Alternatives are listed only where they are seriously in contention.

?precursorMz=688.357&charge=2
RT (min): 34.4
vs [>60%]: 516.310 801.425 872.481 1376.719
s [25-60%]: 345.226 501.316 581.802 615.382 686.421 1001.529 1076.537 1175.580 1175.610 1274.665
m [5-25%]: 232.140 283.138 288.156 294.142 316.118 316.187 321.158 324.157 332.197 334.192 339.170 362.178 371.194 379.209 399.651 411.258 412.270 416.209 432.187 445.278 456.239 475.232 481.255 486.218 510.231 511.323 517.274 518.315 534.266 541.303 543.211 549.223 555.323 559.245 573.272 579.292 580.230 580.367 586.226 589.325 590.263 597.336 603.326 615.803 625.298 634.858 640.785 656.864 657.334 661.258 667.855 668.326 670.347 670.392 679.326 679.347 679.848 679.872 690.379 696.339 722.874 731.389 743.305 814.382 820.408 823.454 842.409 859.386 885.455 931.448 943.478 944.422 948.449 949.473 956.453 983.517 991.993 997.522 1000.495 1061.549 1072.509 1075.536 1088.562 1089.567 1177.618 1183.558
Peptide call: TVSSEGEAVALNAK 99%
Monoisotopic mass: 1374.6991 Da
Bonds covered: 10 of 13
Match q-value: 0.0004
From protein: Beta-barrel assembly machine (BAM) protein BamB (bamB, A0A0H3C8T6)
Precursor neutral mass: 1374.699 Da
Residues the ladder does not order: G6-E7, N12-K14
Labelled peaks: 332.197 = y3 | 445.278 = y4 | 516.310 = y5 | 615.382 = y6 | 686.421 = y7 | 872.481 = y9 | 1001.529 = y10 | 1088.562 = y11 | 1175.580 = y12 | 1274.665 = y13 | 288.156 = b3 | 931.448 = b10 | 983.517 = y10-H2O | 579.292 = y12-H2O++ | 486.218 = b5-H2O | 679.347 = precursor-H2O++ | 679.848 = precursor-NH3++ | 371.194 = int(EAVA)

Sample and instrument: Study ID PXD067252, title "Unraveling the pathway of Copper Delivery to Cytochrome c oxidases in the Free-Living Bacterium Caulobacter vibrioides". Derived from Caulobacter vibrioides NA1000. Recorded for this sample: strain: NA1000; material: whole cells. Protein digestion was performed with trypsin. Instrument = timsTOF Pro.